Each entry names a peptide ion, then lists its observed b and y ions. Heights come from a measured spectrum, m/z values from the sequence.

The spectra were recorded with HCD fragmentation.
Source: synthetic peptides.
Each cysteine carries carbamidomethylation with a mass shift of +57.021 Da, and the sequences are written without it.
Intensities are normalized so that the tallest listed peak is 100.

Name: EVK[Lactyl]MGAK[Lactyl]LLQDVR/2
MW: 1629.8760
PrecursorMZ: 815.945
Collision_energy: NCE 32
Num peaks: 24
175.119 100 y(1)
229.118 12 b(2)
274.187 55 y(2)
372.224 3 y(6)++
389.214 42 y(3)
429.234 38 b(3)
444.728 1 b(7)++
517.273 16 y(4)
560.275 2 b(4)
601.832 2 y(10)++
630.357 19 y(5)
679.355 1 b(11)++
688.333 3 b(6)
701.890 7 y(11)++
743.441 20 y(6)
751.424 3 y(12)++
888.450 4 b(7)
943.557 21 y(7)
1001.534 2 b(8)
1014.594 12 y(8)
1071.616 71 y(9)
1202.656 48 y(10)
1242.676 1 b(10)
1402.772 7 y(11)

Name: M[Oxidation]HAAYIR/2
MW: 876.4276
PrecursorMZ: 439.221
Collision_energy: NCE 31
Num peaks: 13
175.119 24 y(1)
285.102 29 b(2)
288.203 6 y(2)
352.165 1 b(6)++
356.139 8 b(3)
365.703 30 y(6)++
427.176 3 b(4)
451.266 11 y(3)
522.303 41 y(4)
590.239 3 b(5)
593.341 100 y(5)
703.323 1 b(6)
730.399 16 y(6)

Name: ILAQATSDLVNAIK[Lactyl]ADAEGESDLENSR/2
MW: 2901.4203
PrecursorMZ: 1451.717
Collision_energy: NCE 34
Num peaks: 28
175.119 23 y(1)
227.175 40 b(2)
262.151 16 y(2)
298.213 15 b(3)
376.194 36 y(3)
426.271 16 b(4)
497.308 13 b(5)
505.237 19 y(4)
598.356 5 b(6)
618.321 100 y(5)
733.348 14 y(6)
800.415 26 b(8)
820.380 36 y(7)
913.499 9 b(9)
949.422 8 y(8)
1006.444 68 y(9)
1012.567 4 b(10)
1126.610 3 b(11)
1135.486 21 y(10)
1197.647 11 b(12)
1206.523 100 y(11)
1321.550 44 y(12)
1392.587 56 y(13)
1592.703 62 y(14)
1705.787 27 y(15)
1776.825 16 y(16)
1890.868 24 y(17)
1989.936 10 y(18)

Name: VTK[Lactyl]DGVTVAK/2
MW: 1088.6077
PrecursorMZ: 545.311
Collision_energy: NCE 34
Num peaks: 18
147.113 16 y(1)
201.123 25 b(2)
218.150 31 y(2)
317.218 13 y(3)
401.239 2 b(3)
418.266 26 y(4)
445.253 22 y(8)++
495.777 33 y(9)++
516.266 2 b(4)
517.334 4 y(5)
573.288 7 b(5)
574.356 45 y(6)
672.356 5 b(6)
689.383 100 y(7)
773.404 3 b(7)
872.472 1 b(8)
889.499 74 y(8)
990.547 34 y(9)

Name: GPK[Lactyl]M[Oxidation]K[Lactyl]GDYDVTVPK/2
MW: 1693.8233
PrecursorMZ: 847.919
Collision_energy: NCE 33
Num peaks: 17
147.113 21 y(1)
155.081 4 b(2)
244.166 100 y(2)
343.234 11 y(3)
355.198 35 b(3)
444.282 4 y(4)
502.233 9 b(4)
543.350 5 y(5)
576.747 3 b(9)++
702.349 3 b(5)
819.408 3 y(13)++
821.440 3 y(7)
874.398 5 b(7)
936.467 3 y(8)
993.489 10 y(9)
1152.488 7 b(9)
1193.605 9 y(10)

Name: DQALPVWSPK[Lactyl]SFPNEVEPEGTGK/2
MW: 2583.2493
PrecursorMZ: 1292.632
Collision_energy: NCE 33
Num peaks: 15
147.113 6 y(1)
244.093 83 b(2)
315.130 100 b(3)
362.203 18 y(4)
428.214 16 b(4)
525.267 10 b(5)
588.299 91 y(6)
717.341 25 y(7)
816.410 6 y(8)
844.412 15 y(15)++
1156.548 65 y(11)
1303.616 15 y(12)
1390.649 10 y(13)
1687.817 34 y(15)
1774.849 14 y(16)

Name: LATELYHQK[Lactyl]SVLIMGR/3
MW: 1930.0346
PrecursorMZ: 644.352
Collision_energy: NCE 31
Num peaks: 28
175.119 44 y(1)
185.128 62 b(2)
232.140 100 y(2)
286.176 19 b(3)
295.178 3 y(5)++
363.181 30 y(3)
388.228 2 y(7)++
415.219 6 b(4)
476.265 29 y(4)
488.286 1 y(8)++
552.316 2 y(9)++
578.803 2 b(9)++
589.349 52 y(5)
620.845 26 y(10)++
622.320 2 b(10)++
688.417 14 y(6)
702.377 15 y(11)++
758.919 26 y(12)++
775.449 42 y(7)
823.440 7 y(13)++
873.964 68 y(14)++
909.483 21 y(15)++
956.484 1 b(8)
975.566 24 y(8)
1103.624 28 y(9)
1240.683 21 y(10)
1243.632 1 b(10)
1403.746 2 y(11)